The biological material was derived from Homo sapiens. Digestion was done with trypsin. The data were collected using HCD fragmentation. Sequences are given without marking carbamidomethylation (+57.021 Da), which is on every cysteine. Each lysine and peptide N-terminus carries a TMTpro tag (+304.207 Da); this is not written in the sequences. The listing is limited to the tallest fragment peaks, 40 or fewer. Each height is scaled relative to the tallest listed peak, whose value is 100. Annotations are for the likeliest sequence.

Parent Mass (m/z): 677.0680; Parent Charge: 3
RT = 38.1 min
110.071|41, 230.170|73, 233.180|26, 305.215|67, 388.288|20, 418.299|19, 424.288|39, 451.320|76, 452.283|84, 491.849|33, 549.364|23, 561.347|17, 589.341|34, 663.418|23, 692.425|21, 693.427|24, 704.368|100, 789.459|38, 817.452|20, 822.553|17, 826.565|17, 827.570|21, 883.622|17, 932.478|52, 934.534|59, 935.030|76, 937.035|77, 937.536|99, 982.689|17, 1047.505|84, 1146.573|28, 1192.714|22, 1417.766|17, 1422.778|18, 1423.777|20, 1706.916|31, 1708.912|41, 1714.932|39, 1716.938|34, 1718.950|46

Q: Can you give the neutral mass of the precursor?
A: By the relation M = (m/z − 1.00728) × 3, M is 2028.182 Da.

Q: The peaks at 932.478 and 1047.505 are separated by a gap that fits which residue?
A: That is a gap of 115.027, so it matches aspartate (D) (residue mass 115.027).

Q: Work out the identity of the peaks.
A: 451.32 -> y1 | 883.62 -> y2 | 982.69 -> y3 | 491.85 -> y3^2 | 549.36 -> y4^2 | 663.42 -> y6^2 | 789.46 -> y8^2 | 452.28 -> b1 | 589.34 -> b2 | 704.37 -> b3 | 817.45 -> b4 | 932.48 -> b5 | 1047.51 -> b6 | 1146.57 -> b7 | 424.29 -> a1 | 561.35 -> a2 | 110.07 -> imm(H) | 305.22 -> whole tag

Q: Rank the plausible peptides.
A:
* FHDIDDVKK	0.99

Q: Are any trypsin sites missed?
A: Yes, 1; the enzyme did not cut after K8.